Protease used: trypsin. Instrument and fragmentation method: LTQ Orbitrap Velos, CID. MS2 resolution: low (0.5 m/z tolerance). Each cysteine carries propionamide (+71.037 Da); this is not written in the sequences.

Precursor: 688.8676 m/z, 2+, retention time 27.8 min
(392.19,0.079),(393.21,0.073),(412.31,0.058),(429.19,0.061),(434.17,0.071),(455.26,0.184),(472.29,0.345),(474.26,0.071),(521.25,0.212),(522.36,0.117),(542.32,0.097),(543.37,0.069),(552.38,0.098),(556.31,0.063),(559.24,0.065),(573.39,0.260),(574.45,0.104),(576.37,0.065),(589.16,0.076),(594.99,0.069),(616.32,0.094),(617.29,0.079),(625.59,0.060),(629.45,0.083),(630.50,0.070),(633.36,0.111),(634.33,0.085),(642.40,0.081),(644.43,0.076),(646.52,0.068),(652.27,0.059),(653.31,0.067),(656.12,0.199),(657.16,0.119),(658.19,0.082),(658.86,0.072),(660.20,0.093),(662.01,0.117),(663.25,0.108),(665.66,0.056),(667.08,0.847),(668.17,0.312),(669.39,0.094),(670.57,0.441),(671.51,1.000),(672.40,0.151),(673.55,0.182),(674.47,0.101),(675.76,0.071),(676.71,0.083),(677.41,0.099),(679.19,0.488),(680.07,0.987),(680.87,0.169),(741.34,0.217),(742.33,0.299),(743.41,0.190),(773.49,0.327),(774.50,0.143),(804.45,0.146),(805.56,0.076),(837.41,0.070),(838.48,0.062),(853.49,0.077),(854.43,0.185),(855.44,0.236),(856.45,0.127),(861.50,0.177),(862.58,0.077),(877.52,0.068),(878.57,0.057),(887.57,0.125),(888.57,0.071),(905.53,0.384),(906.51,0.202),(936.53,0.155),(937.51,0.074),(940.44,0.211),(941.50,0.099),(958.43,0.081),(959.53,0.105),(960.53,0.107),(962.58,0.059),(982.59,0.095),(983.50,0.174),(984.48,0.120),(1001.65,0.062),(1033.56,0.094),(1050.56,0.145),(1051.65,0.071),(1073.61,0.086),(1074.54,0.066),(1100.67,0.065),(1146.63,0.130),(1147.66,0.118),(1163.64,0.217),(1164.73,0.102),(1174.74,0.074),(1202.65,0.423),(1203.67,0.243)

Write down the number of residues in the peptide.
A total of 12 residues.

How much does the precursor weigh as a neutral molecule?
The neutral mass is 1375.721 Da, from (m/z − 1.00728) × 2.

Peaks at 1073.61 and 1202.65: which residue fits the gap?
The difference is 129.04, which corresponds to glutamate (E), residue mass 129.04.

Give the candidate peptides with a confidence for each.
GRLNYSLTPAER, very high

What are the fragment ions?
y4-NH3 = 455.26, y4 = 472.29, y5-NH3 = 556.31, y5 = 573.39, y5 iso1 = 574.45, a5 = 576.37, parent-H2O^2 = 680.07, y7 = 773.49, y7 iso1 = 774.50, b7 = 804.45, b7 iso1 = 805.56, a8 = 877.52, b8-H2O = 887.57, b8 = 905.53, b8 iso1 = 906.51, y8 = 936.53, y8 iso1 = 937.51, y9-NH3 = 1033.56, y9 = 1050.56, y9 iso1 = 1051.65, b10 = 1073.61, b10 iso1 = 1074.54, y10-NH3 = 1146.63, y10-NH3 iso1 = 1147.66, y10 = 1163.64, y10 iso1 = 1164.73, b11 = 1202.65, b11 iso1 = 1203.67

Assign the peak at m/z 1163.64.
The m/z 1163.64 peak is y10, meaning the last 10 residues (LNYSLTPAER), charge 1+.